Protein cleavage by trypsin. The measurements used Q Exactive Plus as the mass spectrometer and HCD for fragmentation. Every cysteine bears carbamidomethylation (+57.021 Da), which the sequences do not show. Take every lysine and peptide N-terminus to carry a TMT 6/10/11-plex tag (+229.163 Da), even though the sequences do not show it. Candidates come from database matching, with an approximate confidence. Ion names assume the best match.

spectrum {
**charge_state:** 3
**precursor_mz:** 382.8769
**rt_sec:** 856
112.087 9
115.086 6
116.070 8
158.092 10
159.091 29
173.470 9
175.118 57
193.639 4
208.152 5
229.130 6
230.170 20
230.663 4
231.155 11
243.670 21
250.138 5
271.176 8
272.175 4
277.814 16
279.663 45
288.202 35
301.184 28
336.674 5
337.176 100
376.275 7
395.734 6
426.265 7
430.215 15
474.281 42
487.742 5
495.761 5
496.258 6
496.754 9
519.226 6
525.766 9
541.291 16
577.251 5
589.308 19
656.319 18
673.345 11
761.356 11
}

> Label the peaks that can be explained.
ion	m/z
y1+ +R	175.118
y2+ +L	288.202
y3+ +W	474.281
y4+ +D	589.308
y6+ +GD	761.356
b1++ +R	193.639
b3++ +GD	279.663
b4+ +D	673.345
b4++	337.176
b5++ +W	430.215
y1-NH3+	158.092
y2-NH3+	271.176
y3-NH3++	229.130
b2-NH3+	426.265
b3-NH3+	541.291
b4-NH3+	656.319
R-NH3 immonium	112.087
W immonium	159.091
whole tag	230.170

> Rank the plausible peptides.
RGDDWLR
Probability: 99%

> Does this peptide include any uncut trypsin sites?
1 missed, following R1.

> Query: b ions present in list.
b1, b3, b4 and b5.

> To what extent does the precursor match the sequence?
Theoretical m/z = 382.8788, thus error = -4.9 ppm.

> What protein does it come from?
FAD dependent oxidoreductase domain-containing protein (CTHT_0012350, G0S150, Chaetomium thermophilum), residues 106 to 112.